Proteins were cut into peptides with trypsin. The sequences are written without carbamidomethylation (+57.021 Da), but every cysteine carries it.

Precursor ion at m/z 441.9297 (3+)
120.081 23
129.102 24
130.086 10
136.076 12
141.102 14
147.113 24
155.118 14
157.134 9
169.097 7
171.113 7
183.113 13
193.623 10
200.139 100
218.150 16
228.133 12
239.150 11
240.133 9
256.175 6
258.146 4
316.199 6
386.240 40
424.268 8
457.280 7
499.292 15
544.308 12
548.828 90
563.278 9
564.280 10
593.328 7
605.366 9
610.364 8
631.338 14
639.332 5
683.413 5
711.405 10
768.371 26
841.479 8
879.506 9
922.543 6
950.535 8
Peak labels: 129.102 y1-H2O | 130.086 y1-NH3 | 141.102 internal-AP-CO | 147.113 y1 | 169.097 internal-AP | 193.623 y4^2+ | 200.139 a2 | 218.150 y2 | 228.133 b2 | 240.133 internal-APA | 256.175 internal-VR | 386.240 y4 | 457.280 y5 | 499.292 y10^2+ | 544.308 y6 | 548.828 y11^2+ | 605.366 y12^2+ | 631.338 y7 | 841.479 y9
Plausible peptides:
1. NIVRPISSAPAAK | 99%
Mods: none; Formula: C58H102N18O17; Monoisotopic mass: 1322.7670 Da; Precursor error: +0.2 ppm; Intensity explained: 67%; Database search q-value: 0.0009; Precursor neutral mass: 1322.767 Da; Termini: one end was not made by the enzyme; Order not shown by the fragments: P5-I6, P10-A11